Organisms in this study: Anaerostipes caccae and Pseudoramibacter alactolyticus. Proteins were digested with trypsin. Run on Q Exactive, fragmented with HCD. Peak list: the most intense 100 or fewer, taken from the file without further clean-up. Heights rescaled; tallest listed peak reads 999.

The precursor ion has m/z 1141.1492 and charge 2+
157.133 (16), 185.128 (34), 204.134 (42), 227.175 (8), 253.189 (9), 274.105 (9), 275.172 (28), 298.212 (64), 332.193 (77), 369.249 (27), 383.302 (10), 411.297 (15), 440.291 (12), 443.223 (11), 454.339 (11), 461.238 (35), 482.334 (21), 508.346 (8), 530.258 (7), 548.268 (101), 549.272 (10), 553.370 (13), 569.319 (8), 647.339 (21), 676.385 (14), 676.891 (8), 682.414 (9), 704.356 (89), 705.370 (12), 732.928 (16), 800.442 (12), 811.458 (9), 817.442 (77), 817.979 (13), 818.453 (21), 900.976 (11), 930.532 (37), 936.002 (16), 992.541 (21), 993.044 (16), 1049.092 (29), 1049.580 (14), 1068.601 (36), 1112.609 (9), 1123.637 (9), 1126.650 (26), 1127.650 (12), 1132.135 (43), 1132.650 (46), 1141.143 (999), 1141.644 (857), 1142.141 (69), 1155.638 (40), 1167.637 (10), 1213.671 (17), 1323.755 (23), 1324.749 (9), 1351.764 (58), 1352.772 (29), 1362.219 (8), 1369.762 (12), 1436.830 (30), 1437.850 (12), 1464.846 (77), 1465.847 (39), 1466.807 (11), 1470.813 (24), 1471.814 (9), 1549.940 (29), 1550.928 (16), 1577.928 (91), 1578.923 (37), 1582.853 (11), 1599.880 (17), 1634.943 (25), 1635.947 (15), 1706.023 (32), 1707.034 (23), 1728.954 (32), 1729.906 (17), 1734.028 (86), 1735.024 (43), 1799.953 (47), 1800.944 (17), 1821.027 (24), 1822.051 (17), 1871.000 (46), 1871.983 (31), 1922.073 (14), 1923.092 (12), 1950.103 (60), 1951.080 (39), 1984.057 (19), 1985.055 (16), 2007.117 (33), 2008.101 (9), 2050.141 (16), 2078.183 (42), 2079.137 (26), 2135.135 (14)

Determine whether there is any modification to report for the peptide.
No reportable modification.

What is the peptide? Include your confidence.
AILLAAEETRSPVILGVSEGAGK
How sure: 0.99

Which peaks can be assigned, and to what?
mz,ion
157.13,a2
185.13,b2
204.13,y2
227.18,int. IL
274.11,int. SEG
275.17,y3
298.21,b3
332.19,y4
369.25,int. LLAA
383.30,a4
411.30,b4
443.22,y5-H2O
454.34,a5
461.24,y5
482.33,b5
530.26,y6-H2O
548.27,y6
549.27,y6 isotope
553.37,b6
569.32,b11-H2O^2+
647.34,y7
676.39,b13^2+
676.89,b13^2+ isotope
682.41,b7
704.36,y8
732.93,b14^2+
800.44,y16^2+
811.46,b8
817.44,y9
817.98,b16^2+
818.45,y9 isotope
930.53,y10
936.00,y19^2+
992.54,y20^2+
993.04,y20^2+ isotope
1049.09,y21^2+
1068.60,b10
1126.65,y12
1127.65,a11
1132.14,precursor-H2O^2+
1132.65,precursor-NH3^2+
1141.14,precursor^2+
1141.64,precursor^2+ isotope
1142.14,precursor^2+ 2nd isotope
1155.64,b11
1213.67,y13
1351.76,b13
1352.77,b13 isotope
1369.76,y14
1464.85,b14
1465.85,b14 isotope
1470.81,y15
1471.81,y15 isotope
1549.94,a15
1577.93,b15
1578.92,b15 isotope
1582.85,y16-NH3
1599.88,y16
1634.94,b16
1635.95,b16 isotope
1706.02,a17
1707.03,a17 isotope
1734.03,b17
1735.02,b17 isotope
1799.95,y18
1800.94,y18 isotope
1821.03,b18
1871.00,y19
1950.10,b19
1984.06,y20
1985.06,y20 isotope
2007.12,b20
2078.18,b21
2079.14,y21-H2O

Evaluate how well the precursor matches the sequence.
That is an error of +6.5 ppm, since the calculated m/z is 1141.1417.

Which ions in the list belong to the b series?
b2, b3, b4, b5, b6, b7, b8, b10, b11, b13, b14, b15, b16, b17, b18, b19, b20 and b21.